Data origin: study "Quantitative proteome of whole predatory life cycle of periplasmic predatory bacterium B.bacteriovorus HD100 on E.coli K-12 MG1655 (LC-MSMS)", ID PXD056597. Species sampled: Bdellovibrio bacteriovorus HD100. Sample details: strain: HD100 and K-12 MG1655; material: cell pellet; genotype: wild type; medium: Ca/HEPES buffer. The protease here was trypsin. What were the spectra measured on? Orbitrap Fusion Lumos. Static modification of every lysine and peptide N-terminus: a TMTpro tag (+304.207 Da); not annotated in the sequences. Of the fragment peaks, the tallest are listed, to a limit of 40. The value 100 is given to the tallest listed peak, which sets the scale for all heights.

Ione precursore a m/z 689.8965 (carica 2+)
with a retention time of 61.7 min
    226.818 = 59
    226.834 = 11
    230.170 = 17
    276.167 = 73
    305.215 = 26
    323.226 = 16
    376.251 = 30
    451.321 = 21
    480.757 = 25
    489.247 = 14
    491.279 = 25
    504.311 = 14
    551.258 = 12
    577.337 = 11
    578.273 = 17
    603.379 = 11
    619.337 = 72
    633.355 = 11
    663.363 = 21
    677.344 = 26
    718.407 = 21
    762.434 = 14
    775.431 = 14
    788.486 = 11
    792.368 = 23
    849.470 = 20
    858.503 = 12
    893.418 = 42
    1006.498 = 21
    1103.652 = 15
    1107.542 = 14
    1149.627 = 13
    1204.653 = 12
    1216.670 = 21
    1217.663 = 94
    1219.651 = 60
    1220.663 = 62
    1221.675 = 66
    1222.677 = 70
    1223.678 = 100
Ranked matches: {"SEAAVSILER": "very likely, 90%"}
Mods: only the fixed ones
Chemical formula: C53[13C]7H104N14[15N]2O20
Monoisotopic mass: 1377.7788 Da
Precursor error: -0.3 ppm
Share of listed intensity explained: 9%
Bonds covered: 5 of 9
Neutral mass: 1377.778 Da
Peak annotations: tag ion at 305.215, b4 at 663.363, b6 at 849.470, b5 at 762.434, b9 at 1204.653, y8 at 858.503